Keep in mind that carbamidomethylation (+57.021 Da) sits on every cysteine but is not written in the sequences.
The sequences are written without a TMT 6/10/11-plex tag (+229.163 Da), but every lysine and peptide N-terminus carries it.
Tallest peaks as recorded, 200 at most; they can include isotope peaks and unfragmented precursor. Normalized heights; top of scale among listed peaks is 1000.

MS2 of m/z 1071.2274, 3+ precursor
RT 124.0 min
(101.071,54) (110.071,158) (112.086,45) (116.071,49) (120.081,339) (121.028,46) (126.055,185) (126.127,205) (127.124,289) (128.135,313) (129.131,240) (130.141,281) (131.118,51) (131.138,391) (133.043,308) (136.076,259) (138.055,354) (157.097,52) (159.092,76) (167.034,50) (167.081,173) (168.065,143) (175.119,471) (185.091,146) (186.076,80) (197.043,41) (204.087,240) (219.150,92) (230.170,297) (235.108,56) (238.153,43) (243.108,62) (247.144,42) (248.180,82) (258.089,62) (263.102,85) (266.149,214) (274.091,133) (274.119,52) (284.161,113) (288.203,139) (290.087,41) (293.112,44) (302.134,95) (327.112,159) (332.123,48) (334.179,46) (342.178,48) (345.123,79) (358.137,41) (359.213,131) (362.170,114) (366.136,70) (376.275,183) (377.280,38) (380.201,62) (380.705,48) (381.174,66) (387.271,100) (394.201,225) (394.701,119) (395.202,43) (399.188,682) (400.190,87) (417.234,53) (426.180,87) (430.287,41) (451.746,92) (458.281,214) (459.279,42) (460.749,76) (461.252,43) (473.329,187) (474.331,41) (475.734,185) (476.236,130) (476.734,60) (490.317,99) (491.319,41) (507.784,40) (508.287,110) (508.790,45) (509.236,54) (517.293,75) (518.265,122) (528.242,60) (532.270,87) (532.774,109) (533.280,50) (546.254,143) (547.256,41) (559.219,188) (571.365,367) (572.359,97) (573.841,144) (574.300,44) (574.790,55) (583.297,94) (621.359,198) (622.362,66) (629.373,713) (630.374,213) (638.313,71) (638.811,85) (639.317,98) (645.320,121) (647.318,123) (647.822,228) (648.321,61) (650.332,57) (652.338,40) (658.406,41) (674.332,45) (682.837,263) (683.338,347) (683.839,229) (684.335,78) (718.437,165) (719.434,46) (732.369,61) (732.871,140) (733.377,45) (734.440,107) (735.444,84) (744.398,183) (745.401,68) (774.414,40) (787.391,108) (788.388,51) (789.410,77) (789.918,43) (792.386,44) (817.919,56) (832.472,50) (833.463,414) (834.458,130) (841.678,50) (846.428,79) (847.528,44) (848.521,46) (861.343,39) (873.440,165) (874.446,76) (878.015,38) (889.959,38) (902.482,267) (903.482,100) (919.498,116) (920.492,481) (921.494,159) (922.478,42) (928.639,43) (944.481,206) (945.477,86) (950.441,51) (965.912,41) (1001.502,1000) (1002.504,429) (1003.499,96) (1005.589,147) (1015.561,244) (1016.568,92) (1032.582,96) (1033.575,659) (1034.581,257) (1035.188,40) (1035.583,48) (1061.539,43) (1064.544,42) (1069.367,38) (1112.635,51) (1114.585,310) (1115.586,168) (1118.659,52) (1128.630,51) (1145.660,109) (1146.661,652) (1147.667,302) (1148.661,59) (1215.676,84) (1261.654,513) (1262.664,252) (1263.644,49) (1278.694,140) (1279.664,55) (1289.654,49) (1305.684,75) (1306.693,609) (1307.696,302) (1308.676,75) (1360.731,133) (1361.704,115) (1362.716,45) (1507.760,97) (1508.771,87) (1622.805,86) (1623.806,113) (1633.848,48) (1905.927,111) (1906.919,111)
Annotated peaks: [(175.119, "y1 +R"), (288.203, "y2 +L"), (387.271, "y3 +V"), (629.373, "y6 +GGQ"), (744.398, "y7 +D"), (873.440, "y8 +E"), (944.481, "y9 +A"), (1001.502, "y10 +G"), (1114.585, "y11 +L"), (1261.654, "y12 +F"), (1360.731, "y13 +V"), (1622.805, "y15 +DF"), (359.213, "b1 +E"), (458.281, "b2 +V"), (571.365, "b3 +I"), (718.437, "b4 +F"), (833.463, "b5 +N(deam)"), (920.492, "b6 +S"), (1033.575, "b7 +L"), (1146.661, "b8 +L"), (1306.693, "b9 +C"), (902.482, "b6-H2O"), (1015.561, "b7-H2O"), (1289.654, "b9-NH3"), (430.287, "a2"), (1118.659, "a8"), (1278.694, "a9"), (157.097, "int. PS-CO"), (167.081, "int. PS-H2O"), (185.091, "int. PS"), (219.150, "int. FV-CO"), (235.108, "int. FN(deam)-CO"), (243.108, "int. GGQ"), (247.144, "int. FV"), (258.089, "int. CP"), (263.102, "int. FN(deam)"), (266.149, "int. PSV-H2O"), (284.161, "int. PSV"), (302.134, "int. SVD"), (327.112, "int. CPS-H2O"), (342.178, "int. GGQV"), (345.123, "int. CPS"), (358.137, "int. DGGQ"), (362.170, "int. VDF"), (399.188, "int. PSVD"), (509.236, "int. DFVF"), (546.254, "int. PSVDF"), (645.320, "int. PSVDFV"), (101.071, "imm Q"), (112.086, "imm R-NH3"), (120.081, "imm F"), (133.043, "imm C(cam)"), (230.170, "intact tag"), (126.127, "reporter ion"), (127.124, "reporter ion"), (128.135, "reporter ion"), (129.131, "reporter ion"), (130.141, "reporter ion"), (131.138, "reporter ion"), (400.190, "int. PSVD M+1"), (547.256, "int. PSVDF M+1"), (630.374, "y6 M+1"), (745.401, "y7 M+1"), (874.446, "y8 M+1"), (903.482, "b6-H2O M+1"), (921.494, "b6 M+1"), (945.477, "y9 M+1"), (1002.504, "y10 M+1"), (1003.499, "y10 M+2"), (1016.568, "b7-H2O M+1"), (1034.581, "b7 M+1"), (1035.583, "b7 M+2"), (1115.586, "y11 M+1"), (1147.667, "b8 M+1"), (1148.661, "b8 M+2"), (1262.664, "y12 M+1"), (1307.696, "b9 M+1"), (1623.806, "y15 M+1")]
Peptide: EVIFN(deam)SLLCPSVDFVFLGAEDGGQVLR (0.99)
Formula: C143[13C]4H228N33[15N]O44S
Theoretical neutral mass: 3210.6474 Da
Backbone bonds with an ion: 21 of 26
Residues whose order the peaks leave open: P10-V12, D13-F14, G22-Q24

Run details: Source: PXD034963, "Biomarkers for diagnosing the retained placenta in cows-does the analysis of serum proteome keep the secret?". Species: Bos taurus. Conditions of this sample: material: serum; time: 12-24 h after calving; mixed groups: retained placenta and physiologic puerperium samples plus pooled internal standard. Proteolysis: trypsin. Instrument used: Q Exactive.